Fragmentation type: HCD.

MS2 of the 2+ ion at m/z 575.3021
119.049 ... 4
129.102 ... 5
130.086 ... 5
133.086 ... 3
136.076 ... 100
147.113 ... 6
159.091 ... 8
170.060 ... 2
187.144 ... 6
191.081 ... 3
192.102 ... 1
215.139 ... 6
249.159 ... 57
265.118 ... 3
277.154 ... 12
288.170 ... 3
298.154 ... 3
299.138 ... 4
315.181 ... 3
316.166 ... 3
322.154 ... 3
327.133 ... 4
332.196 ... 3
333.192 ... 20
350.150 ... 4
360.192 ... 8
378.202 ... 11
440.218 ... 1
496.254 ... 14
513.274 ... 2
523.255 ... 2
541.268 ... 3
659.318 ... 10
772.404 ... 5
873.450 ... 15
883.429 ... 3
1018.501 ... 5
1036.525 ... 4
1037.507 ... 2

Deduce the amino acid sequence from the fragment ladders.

The precursor is at m/z 575.3021, its charge is 2+, and its neutral mass is 1148.590 Da.

y series read C-terminus first; origin at water plus a proton (19.018):
y1 147.113: +128.095 = K
y2 333.192: +186.079 = W
y3 496.254: +163.062 = Y
y4 659.318: +163.064 = Y
y5 772.404: +113.086 = L/I
y6 873.450: +101.046 = T
Delta mass, final y ion to intact peptide (MH+): 276.15 = a mass that would fit L/I + Y

b series (read from the N-terminus; start 1.007, a proton):
b2 277.154: +276.147 = a mass that would fit L/I + Y
b3 378.202: +101.048 = T

Partial sequence: <gap 276.147>TLYYWK. I and L are not distinguished.

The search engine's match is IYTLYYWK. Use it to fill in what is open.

276.147: IY, 276.147 by calculation
The whole peptide comes to 1148.591 Da, against 1148.590 measured.

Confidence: very strong
Fragment ions: y_1-H2O = 129.102, y_1-NH3 = 130.086, Imm-Y = 136.076, y_1 = 147.113, Imm-W = 159.091, int. TL-CO = 187.144, int. TL = 215.139, a_2 = 249.159, int. YT = 265.118, b_2 = 277.154, int. YY-CO = 299.138, y_2-H2O = 315.181, y_2-NH3 = 316.166, int. YW-CO = 322.154, int. YY = 327.133, y_2 = 333.192, int. YW = 350.150, b_3-H2O = 360.192, b_3 = 378.202, int. LYY = 440.218, y_3 = 496.254, int. YTLY = 541.268, y_4 = 659.318, y_5 = 772.404, y_6 = 873.450, y_7-H2O = 1018.501